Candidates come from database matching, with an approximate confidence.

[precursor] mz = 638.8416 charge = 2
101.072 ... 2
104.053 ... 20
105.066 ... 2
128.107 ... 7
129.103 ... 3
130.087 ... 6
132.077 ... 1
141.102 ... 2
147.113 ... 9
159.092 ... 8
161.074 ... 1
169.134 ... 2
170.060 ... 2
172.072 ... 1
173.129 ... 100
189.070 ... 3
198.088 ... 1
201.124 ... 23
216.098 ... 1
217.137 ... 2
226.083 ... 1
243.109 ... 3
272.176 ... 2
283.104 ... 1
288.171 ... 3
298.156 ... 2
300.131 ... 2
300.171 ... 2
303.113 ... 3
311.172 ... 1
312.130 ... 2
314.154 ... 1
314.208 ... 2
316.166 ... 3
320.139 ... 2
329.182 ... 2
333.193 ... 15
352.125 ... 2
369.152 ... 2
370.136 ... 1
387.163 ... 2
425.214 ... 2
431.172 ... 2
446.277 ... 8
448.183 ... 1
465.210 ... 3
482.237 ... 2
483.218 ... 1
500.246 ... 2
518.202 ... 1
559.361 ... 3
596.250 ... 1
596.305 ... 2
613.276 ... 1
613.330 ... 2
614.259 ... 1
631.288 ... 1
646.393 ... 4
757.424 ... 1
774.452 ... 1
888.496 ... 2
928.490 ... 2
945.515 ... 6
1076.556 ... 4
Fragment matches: 101.072 [imm. Q]; 104.053 [imm. M]; 129.103 [y1-18]; 130.087 [y1-17]; 147.113 [y1]; 159.092 [imm. W]; 161.074 [internal MG-28]; 172.072 [internal GN]; 173.129 [a2]; 189.070 [internal MG]; 198.088 [internal QS-18]; 201.124 [b2]; 216.098 [internal QS]; 243.109 [internal NQ]; 272.176 [internal LW-28]; 300.131 [internal GNQ]; 300.171 [internal LW]; 303.113 [internal MGN]; 311.172 [internal QSL-18]; 314.154 [b3-18]; 314.208 [internal SLL]; 316.166 [y2-17]; 329.182 [internal QSL]; 333.193 [y2]; 387.163 [internal GNQS]; 431.172 [internal MGNQ]; 446.277 [y3]; 559.361 [y4]; 613.276 [b6-18]; 614.259 [b6-17]; 631.288 [b6]; 646.393 [y5]; 757.424 [y6-17]; 774.452 [y6]; 888.496 [y7]; 928.490 [y8-17]; 945.515 [y8]; 1076.556 [y9]
Candidates:
* SIMGNQSLLWK [near certain, 99%]
Formula: C57H93N15O16S | Calculated mass: 1275.6645 Da | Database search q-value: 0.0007 | Observed mass: 1275.669 Da | Order taken from the database: S1-I2

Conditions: The proteins underwent trypsin digestion. Data acquired on Q Exactive.